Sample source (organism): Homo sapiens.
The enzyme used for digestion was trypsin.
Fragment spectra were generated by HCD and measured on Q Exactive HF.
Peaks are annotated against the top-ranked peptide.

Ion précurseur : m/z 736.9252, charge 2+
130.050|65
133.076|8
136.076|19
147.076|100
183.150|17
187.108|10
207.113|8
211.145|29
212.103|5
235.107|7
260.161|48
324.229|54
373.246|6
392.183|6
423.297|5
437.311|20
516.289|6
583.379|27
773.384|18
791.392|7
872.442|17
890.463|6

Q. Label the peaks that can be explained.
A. 130.050 (y1-NH3); 136.076 (immonium Y); 147.076 (y1); 183.150 (internal PI-CO); 207.113 (a2); 211.145 (internal PI); 235.107 (b2); 260.161 (y2); 324.229 (internal PIL); 373.246 (y3); 392.183 (internal YLD); 423.297 (internal VPIL); 437.311 (internal PILL); 583.379 (y5); 773.384 (b7-H2O); 791.392 (b7); 872.442 (b8-H2O); 890.463 (b8)

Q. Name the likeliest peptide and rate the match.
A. AYLDQTVVPILLQ 0.99

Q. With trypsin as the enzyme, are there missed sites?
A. The peptide contains none.

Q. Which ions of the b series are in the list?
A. b2, b7 and b8.